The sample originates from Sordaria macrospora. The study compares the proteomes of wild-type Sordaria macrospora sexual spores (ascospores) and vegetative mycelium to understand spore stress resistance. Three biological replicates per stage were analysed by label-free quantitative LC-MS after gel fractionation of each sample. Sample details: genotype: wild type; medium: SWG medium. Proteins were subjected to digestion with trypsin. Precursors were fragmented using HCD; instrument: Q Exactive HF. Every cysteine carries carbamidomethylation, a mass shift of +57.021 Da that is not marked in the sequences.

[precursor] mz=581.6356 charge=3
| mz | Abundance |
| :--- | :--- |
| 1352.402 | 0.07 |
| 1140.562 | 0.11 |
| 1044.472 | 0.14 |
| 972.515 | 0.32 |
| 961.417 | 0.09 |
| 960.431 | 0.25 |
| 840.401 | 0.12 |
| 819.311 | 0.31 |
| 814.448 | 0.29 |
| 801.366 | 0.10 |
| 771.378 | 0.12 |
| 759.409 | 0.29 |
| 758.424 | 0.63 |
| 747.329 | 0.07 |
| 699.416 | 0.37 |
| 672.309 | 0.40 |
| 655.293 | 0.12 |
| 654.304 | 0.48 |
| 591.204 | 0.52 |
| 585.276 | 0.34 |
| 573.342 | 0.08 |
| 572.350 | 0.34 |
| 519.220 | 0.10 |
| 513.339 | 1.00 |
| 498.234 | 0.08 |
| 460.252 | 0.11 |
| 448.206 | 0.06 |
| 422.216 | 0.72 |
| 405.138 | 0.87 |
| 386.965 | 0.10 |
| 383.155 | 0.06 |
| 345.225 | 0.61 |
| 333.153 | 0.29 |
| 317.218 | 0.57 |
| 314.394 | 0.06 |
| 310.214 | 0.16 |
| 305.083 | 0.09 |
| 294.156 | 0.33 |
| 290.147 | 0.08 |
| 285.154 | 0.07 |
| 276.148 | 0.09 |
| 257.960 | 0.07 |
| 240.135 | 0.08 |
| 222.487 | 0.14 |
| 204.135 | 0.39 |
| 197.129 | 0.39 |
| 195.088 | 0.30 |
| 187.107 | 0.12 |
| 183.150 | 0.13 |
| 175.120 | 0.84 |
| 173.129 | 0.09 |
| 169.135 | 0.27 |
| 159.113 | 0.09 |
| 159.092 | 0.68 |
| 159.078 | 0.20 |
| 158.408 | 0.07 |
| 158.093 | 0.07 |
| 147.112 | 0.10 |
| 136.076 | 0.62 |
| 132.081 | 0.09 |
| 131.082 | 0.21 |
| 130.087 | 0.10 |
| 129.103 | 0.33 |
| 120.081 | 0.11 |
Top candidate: HGVQYSVSADWPVLGK (very high, 99%)
Modifications: none | Calculated monoisotopic mass: 1741.8788 Da | Share of listed intensity explained: 57% | Backbone bonds with an ion: 12 of 15 | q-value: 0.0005 | Protein: Isoleucine--tRNA ligase, cytoplasmic (SMACR_07812, A0A8S8ZH26)
Ions assigned: 147.112 (y1), 204.135 (y2), 317.218 (y3), 159.113 (y3^2), 513.339 (y5), 699.416 (y6), 814.448 (y7), 972.515 (y9), 195.088 (b2), 294.156 (b3), 422.216 (b4), 585.276 (b5), 672.309 (b6), 771.378 (b7), 1044.472 (b10), 129.103 (y1-18), 130.087 (y1-17), 187.107 (y2-17), 276.148 (b3-18), 654.304 (b6-18), 840.401 (b8-18), 131.082 (SA-28 internal), 159.078 (SA internal), 169.135 (PV-28 internal), 197.129 (PV internal), 285.154 (GVQ internal), 310.214 (PVL internal), 498.234 (DWPV internal), 136.076 (imm(Y)), 159.092 (imm(W))